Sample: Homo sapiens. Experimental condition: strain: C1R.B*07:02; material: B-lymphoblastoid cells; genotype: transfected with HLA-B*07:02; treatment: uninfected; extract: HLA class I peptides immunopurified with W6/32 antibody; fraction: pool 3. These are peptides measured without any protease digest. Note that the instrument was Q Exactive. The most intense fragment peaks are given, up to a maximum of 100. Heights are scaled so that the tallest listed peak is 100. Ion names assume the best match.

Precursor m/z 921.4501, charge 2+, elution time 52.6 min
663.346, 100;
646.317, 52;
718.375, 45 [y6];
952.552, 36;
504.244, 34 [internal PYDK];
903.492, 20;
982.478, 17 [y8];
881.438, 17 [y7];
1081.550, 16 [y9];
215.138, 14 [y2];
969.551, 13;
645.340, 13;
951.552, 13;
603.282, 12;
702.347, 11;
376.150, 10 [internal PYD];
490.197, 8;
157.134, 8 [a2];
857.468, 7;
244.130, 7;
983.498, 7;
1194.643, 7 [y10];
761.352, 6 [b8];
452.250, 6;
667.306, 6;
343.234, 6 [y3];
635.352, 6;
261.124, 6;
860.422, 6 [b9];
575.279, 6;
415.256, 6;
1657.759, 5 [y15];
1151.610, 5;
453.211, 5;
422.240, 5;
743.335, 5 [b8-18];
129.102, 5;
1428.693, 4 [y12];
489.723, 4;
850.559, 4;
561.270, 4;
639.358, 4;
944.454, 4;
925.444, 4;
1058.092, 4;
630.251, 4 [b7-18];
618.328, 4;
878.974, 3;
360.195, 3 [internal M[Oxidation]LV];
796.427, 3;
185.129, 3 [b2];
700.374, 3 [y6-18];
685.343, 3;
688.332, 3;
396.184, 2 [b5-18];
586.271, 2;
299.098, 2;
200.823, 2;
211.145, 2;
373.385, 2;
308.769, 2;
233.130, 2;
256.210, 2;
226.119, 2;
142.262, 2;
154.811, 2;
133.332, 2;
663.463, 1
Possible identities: {"ALDGGSM[Oxidation]LVTYPYDKPV": "firm, 99%"}
Mods: oxidation on M7 | Formula: C83H128N18O27S | Matched intensity: 34% | Bond coverage: 9 of 16 | Observed mass: 1840.886 Da | Stretches of unproven order: A1-L2, D3-G5, S6-M7, P12-D14, P16-V17